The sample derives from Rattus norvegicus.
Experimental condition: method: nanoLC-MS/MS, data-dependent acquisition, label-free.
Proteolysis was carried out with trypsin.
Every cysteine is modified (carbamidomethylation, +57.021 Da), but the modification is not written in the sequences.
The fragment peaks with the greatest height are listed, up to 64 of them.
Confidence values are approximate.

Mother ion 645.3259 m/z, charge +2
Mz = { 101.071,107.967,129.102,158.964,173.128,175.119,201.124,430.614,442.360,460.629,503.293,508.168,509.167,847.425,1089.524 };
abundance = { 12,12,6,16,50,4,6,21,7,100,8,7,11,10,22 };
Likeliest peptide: TVGGQSQESQLR
Reliability: 0.90
Monoisotopic mass: 1288.6371 Da | Backbone bonds with an ion: 4 of 11 | Measured neutral mass: 1288.637 Da | Stretches of unproven order: T1-V2, G3-Q5, S6-E8, S9-L11
Labelled peaks:
175.119  y1
503.293  y4
847.425  y7
1089.524  y10
201.124  b2
173.128  a2
101.071  Imm-Q